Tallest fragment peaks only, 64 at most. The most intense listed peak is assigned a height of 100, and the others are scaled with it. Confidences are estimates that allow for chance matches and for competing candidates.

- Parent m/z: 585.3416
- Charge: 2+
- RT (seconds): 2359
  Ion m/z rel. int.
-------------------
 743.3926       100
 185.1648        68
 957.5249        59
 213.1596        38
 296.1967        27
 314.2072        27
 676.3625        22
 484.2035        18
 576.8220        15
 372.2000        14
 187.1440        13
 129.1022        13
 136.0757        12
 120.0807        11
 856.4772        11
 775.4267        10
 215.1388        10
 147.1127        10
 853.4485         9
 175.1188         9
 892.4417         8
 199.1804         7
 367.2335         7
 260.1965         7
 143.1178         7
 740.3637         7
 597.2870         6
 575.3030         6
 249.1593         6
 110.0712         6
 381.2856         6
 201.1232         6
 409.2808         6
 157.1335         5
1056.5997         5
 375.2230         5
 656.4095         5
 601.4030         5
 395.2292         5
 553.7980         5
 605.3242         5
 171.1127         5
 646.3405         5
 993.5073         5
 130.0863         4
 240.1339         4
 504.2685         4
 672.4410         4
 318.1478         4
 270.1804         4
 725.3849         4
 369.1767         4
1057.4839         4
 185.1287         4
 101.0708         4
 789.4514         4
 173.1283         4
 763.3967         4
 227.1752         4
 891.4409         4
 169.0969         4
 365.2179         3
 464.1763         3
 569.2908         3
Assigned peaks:
147.1127: y1
260.1965: y2
375.2230: y3
504.2685: y4
575.3030: y5
646.3405: y6
743.3926: y7
372.2000: y7^2+
856.4772: y8
957.5249: y9
1056.5997: y10
213.1596: b2
314.2072: b3
129.1022: y1-18
130.0863: y1-17
725.3849: y7-18
296.1967: b3-18
409.2808: b4-18
185.1648: a2
169.0969: int PA
173.1283: int VT-28
187.1440: int TL-28
201.1232: int VT
215.1388: int TL
240.1339: int PAA
369.1767: int PAAE
484.2035: int PAAED
597.2870: int PAAEDL
Hits:
* IVTLPAAEDLK (99%)
PTMs: none
Calculated monoisotopic mass: 1168.6703 Da
Mass error: -1.4 ppm
Backbone bonds with an ion: 10 of 10
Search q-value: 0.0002
Order not shown by the fragments: none

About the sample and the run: The protease used was trypsin. Mass spectrometer: Orbitrap Exploris 480. Fragmentation method: HCD.